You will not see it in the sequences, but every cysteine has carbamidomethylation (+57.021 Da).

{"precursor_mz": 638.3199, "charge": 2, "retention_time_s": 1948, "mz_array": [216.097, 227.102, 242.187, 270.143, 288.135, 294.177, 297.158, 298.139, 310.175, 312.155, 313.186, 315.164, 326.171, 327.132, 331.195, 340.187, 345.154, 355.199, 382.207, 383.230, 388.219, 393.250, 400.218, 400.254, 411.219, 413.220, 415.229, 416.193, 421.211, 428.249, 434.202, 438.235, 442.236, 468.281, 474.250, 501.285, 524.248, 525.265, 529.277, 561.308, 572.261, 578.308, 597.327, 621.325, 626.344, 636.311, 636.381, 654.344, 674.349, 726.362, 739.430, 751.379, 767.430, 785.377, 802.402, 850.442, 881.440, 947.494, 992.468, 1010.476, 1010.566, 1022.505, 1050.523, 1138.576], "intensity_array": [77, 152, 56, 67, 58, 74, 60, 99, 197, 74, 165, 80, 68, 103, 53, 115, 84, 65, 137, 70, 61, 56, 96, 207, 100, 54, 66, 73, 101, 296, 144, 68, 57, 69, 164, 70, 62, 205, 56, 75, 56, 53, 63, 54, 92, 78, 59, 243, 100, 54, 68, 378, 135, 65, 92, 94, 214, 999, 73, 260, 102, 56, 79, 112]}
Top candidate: GAAEPVLNAYDR - 0.90
Mods: none
Formula: C55H86N16O19
Theoretical neutral mass: 1274.6255 Da
Intensity explained: 28%
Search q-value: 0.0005
Observed mass: 1274.625 Da
Order taken from the database: G1-E4, L7-N8, A9-R12
Labelled peaks:
internal AEP: 298.139
internal EPV: 326.171
y8(2+): 474.250
y4: 524.248
b6: 525.265
y6: 751.379
y7: 850.442
y8: 947.494

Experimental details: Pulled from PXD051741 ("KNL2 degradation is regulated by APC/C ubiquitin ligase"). Organism(s): Arabidopsis thaliana. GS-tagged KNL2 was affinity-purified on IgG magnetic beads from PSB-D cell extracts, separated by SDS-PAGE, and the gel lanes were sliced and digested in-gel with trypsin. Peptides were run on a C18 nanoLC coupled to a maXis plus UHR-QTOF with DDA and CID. Sample details: extract: IgG bead affinity purification, in-gel tryptic digest. Digest: trypsin. Instrument: maXis.